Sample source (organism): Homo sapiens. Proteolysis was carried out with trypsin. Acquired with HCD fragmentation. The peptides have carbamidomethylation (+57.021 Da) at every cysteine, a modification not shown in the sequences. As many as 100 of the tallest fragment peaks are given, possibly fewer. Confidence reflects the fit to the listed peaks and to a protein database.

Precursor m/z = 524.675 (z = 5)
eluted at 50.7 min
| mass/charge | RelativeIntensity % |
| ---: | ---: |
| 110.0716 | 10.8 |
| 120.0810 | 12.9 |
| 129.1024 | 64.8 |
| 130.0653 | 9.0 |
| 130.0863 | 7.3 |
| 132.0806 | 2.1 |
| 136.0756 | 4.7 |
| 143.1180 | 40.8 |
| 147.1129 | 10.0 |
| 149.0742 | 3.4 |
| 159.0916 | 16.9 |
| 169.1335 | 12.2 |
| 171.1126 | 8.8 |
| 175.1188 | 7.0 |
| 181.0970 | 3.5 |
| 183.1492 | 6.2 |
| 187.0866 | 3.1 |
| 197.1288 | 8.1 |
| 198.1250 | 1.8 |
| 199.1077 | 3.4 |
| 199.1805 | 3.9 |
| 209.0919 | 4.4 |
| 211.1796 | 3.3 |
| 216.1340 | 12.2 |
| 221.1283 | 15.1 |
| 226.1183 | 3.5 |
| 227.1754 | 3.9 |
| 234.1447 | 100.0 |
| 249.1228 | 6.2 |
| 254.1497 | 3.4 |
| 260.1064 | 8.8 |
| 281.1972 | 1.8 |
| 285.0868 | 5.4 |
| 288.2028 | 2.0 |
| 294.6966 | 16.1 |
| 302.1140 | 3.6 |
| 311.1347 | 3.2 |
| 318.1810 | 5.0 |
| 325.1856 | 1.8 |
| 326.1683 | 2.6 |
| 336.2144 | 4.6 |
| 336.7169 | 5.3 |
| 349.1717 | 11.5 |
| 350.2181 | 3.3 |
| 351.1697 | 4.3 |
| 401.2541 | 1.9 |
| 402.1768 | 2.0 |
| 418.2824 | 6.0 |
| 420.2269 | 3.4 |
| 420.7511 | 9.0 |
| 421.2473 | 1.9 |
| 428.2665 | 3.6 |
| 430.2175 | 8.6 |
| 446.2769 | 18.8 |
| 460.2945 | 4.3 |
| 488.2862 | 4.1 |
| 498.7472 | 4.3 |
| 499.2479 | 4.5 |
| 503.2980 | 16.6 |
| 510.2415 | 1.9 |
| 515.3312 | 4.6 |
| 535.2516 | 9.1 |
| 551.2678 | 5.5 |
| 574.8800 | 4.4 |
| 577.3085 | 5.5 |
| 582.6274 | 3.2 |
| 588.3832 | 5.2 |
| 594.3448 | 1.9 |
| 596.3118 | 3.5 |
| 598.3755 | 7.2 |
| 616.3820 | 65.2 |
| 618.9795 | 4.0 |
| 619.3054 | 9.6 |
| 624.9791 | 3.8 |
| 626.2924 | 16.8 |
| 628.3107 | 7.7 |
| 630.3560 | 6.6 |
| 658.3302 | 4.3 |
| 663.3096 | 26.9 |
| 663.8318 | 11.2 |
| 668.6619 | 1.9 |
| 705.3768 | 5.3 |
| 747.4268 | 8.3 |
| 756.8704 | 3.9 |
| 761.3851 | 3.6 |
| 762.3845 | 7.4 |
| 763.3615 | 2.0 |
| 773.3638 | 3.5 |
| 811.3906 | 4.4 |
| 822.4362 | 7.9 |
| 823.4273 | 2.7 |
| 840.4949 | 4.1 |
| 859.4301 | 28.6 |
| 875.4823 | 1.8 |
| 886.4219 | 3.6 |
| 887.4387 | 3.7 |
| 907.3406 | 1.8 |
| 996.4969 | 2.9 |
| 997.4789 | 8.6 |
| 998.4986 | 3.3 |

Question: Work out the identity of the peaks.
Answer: 147.1129 (y1 +K), 234.1447 (y2 +S), 349.1717 (y3 +D), 535.2516 (y4 +W), 663.3096 (y6 +GA), 762.3845 (y7 +V), 859.4301 (y8 +P), 430.2175 (y8(2+)), 996.4969 (y9 +H), 498.7472 (y9(2+)), 624.9791 (y16(3+)), 668.6619 (y17(3+) +M), 171.1126 (b2 +GL), 446.2769 (b4 +KF), 503.2980 (b5 +G), 616.3820 (b6 +L), 747.4268 (b7 +M), 875.4823 (b8 +Q), 129.1024 (y1-H2O), 130.0863 (y1-NH3), 216.1340 (y2-H2O), 281.1972 (b3-H2O), 428.2665 (b4-H2O), 598.3755 (b6-H2O), 143.1180 (a2), 418.2824 (a4), 588.3832 (a6), 169.1335 (int. PV-CO), 197.1288 (int. PV), 254.1497 (int. PVG), 260.1064 (int. MQ), 302.1140 (int. WD), 318.1810 (int. FGL), 325.1856 (int. PVGA), 402.1768 (int. TYH), 626.2924 (int. PVGAWD), 110.0716 (imm(H)), 120.0810 (imm(F)), 136.0756 (imm(Y)), 159.0916 (imm(W)), 499.2479 (y9(2+)+i)

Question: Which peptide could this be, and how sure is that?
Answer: GLKFGLMQLDKQTYHPVGAWDSK
Confidence: confident, 99%

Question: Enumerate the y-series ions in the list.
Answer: y1, y2, y3, y4, y6, y7, y8, y9, y16 and y17.

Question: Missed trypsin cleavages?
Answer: No cut occurred after K3 and K11, so the count is 2.